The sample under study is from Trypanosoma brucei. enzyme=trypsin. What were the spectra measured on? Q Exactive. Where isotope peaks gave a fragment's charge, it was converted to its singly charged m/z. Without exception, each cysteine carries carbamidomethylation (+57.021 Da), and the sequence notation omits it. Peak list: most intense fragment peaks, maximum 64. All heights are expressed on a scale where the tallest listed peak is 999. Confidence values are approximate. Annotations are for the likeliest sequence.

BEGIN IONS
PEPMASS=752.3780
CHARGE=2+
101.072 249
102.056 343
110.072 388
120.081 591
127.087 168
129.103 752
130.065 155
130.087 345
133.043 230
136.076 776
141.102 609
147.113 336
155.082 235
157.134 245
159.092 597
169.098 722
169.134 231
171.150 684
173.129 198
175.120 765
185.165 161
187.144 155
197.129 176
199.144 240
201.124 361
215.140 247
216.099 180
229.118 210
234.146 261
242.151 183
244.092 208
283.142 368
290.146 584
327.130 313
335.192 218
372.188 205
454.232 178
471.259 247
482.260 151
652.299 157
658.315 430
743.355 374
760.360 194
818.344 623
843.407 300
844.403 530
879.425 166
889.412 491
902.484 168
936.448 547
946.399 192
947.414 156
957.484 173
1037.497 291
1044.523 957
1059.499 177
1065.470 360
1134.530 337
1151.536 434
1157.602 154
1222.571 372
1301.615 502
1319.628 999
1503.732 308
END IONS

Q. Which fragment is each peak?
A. 147.113 = y1 +K; 234.146 = y2 +S; 335.192 = y3 +T; 482.260 = y4 +F; 879.425 = y7 +SYF; 936.448 = y8 +G; 1037.497 = y9 +T; 1151.536 = y10 +N; 1222.571 = y11 +A; 1319.628 = y12 +P; 129.103 = y1-H2O; 130.087 = y1-NH3; 1301.615 = y12-H2O; 157.134 = a2; 283.142 = internal PAN; 120.081 = immonium F; 136.076 = immonium Y

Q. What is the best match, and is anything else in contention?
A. LAPANTGSYFFTSK
Certainty: 99%

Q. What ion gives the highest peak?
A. The ion y12 accounts for m/z 1319.628: the last 12 residues (PANTGSYFFTSK), charge 1+.

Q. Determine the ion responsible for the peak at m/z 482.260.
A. Peak m/z 482.260 -> y4: the last 4 residues (FTSK), charge 1+.

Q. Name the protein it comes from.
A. Uncharacterized protein (Tb09.160.0790, Q38FW0), residues 328 to 341.